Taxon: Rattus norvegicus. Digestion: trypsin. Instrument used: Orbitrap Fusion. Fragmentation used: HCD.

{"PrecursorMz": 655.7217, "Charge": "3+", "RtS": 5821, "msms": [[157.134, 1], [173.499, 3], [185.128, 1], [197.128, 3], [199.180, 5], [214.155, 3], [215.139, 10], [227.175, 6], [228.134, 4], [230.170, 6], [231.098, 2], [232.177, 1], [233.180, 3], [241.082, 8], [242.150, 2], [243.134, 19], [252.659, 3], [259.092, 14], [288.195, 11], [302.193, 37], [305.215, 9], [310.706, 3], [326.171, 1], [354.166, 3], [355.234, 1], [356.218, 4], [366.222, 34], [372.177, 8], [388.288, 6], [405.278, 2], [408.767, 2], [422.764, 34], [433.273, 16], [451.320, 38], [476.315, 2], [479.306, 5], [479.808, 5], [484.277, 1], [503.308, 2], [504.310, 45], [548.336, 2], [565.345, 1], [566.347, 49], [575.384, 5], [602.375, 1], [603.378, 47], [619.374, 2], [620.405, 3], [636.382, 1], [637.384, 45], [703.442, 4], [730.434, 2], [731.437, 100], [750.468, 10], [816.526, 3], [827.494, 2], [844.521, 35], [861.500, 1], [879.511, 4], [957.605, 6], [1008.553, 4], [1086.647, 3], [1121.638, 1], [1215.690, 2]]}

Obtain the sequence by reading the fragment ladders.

Precursor (3+) at m/z 655.7217: neutral mass 1964.143 Da.

y series, C-terminal residue first, counted from water plus a proton (19.018):
y1 451.320: +432.302 = K(+304.21)
y2 566.347: +115.027 = D
y3 637.384: +71.037 = A
y4 750.468: +113.084 = L/I
y5 879.511: +129.043 = E
y6 1008.553: +129.042 = E
y7 1121.638: +113.085 = L/I
MH+ - last y ion: 843.51 = an unresolved gap

Here is the b series, read from the N-terminus and starting from a proton (1.007):
b1 433.273: +432.266 = Q with the terminal +304.21
b2 504.310: +71.037 = A
b3 603.378: +99.068 = V
b4 731.437: +128.059 = Q
b5 844.521: +113.084 = L/I
b6 957.605: +113.084 = L/I
b7 1086.647: +129.042 = E
b8 1215.690: +129.043 = E

The peptide in the match is [TMTpro]-QAVQILEELADK[TMTpro], at 1964.144 Da by calculation. The ladders do not distinguish L from I.

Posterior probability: 99%
Peak annotations: 157.134 = int(LA-CO) | 185.128 = int(LA) | 199.180 = int(IL-CO) | 214.155 = int(QI-CO) | 215.139 = int(LE-CO) | 227.175 = int(IL) | 228.134 = int(VQ) | 231.098 = int(EE-CO) | 241.082 = int(EE-H2O) | 242.150 = int(QI) | 243.134 = int(LE) | 259.092 = int(EE) | 305.215 = whole tag | 354.166 = int(LEE-H2O) | 355.234 = int(QIL) | 356.218 = int(ILE) | 372.177 = int(LEE) | 405.278 = a1 | 433.273 = b1 | 451.320 = y1 | 476.315 = a2 | 484.277 = int(QILE) | 504.310 = b2 | 548.336 = y2-H2O | 566.347 = y2 | 575.384 = a3 | 603.378 = b3 | 619.374 = y3-H2O | 637.384 = y3 | 703.442 = a4 | 731.437 = b4 | 750.468 = y4 | 816.526 = a5 | 827.494 = b5-NH3 | 844.521 = b5 | 861.500 = y5-H2O | 879.511 = y5 | 957.605 = b6 | 1008.553 = y6 | 1086.647 = b7 | 1121.638 = y7 | 1215.690 = b8